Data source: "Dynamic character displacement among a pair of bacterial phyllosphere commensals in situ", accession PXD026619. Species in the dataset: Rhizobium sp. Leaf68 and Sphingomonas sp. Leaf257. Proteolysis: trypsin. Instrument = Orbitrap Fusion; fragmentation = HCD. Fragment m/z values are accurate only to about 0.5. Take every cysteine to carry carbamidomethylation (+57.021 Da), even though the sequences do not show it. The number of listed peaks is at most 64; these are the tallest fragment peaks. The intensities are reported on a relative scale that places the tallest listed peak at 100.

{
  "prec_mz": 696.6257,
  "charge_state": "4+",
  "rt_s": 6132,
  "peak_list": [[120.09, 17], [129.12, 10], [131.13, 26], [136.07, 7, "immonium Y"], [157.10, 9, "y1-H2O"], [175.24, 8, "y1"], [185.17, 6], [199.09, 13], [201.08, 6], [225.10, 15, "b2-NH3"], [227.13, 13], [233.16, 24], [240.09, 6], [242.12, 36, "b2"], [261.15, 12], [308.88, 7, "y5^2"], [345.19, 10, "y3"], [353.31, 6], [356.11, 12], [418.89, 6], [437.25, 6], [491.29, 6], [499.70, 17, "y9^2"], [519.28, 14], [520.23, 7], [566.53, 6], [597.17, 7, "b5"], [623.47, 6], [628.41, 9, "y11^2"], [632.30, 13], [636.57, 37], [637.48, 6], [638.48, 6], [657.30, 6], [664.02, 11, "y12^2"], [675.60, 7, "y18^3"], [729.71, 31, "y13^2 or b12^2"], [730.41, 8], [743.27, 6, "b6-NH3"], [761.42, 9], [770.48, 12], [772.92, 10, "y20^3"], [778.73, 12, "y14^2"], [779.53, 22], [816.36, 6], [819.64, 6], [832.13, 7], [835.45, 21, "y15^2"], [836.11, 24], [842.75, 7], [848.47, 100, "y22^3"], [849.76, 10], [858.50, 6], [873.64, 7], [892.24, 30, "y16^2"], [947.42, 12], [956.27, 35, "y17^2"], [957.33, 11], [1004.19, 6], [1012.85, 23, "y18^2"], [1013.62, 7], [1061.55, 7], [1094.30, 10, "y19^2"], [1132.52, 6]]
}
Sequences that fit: {"LQPEEYIQLLVMAKEPGLDRDGIR": 0.99}
PTMs: none; Chemical formula: C123H203N33O38S; Calculated monoisotopic mass: 2782.4688 Da; Bond coverage: 14 of 23; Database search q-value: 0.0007; From protein: Glucose-6-phosphate 1-dehydrogenase (zwf, A0ABU5LP35); Residues: 372-395; Residues whose order the peaks leave open: L1-Q2, P3-E4, V11-M12, K14-E15, P16-D19, R20-D21, G22-I23